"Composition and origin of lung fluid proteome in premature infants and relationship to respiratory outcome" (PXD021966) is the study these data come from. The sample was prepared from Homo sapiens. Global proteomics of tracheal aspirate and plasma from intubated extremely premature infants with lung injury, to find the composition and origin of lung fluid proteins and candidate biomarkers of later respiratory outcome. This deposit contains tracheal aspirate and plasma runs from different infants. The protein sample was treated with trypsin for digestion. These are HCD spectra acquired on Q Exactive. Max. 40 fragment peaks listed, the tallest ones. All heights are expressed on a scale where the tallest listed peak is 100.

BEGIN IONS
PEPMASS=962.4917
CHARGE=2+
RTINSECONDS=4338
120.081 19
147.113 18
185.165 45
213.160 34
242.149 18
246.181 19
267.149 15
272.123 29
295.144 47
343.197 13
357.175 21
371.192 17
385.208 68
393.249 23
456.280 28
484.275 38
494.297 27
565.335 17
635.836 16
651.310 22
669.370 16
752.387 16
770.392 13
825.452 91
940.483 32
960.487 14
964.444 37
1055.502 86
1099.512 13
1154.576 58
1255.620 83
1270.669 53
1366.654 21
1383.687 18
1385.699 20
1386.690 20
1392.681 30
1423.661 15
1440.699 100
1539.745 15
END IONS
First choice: LVGDVGQTVDDPYATFVK (confident)
Calculated monoisotopic mass: 1922.9626 Da
Precursor mass error: +3.3 ppm
Explained intensity: 70%
Cleavages seen: 14 of 17
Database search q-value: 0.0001
Protein: Cofilin-1 (CFL1, P23528)
Residues: 56-73
Species: Homo sapiens
Measured neutral mass: 1922.969 Da
Peptide ends: one end was not made by the enzyme
Residues whose order the peaks leave open: L1-V2, G3-D4, P12-Y13
Fragment assignments: [(1440.699, "y13"), (825.452, "y7"), (1055.502, "y9"), (1255.620, "y11"), (385.208, "b4"), (1154.576, "y10"), (185.165, "a2"), (484.275, "b5"), (213.160, "b2"), (940.483, "y8"), (272.123, "int. VGD"), (456.280, "a5"), (494.297, "y4"), (393.249, "y3"), (1366.654, "y12-NH3"), (246.181, "y2"), (120.081, "immonium F"), (1383.687, "y12"), (147.113, "y1"), (565.335, "y5"), (371.192, "int. VGDV"), (752.387, "b8-H2O"), (1423.661, "y13-NH3")]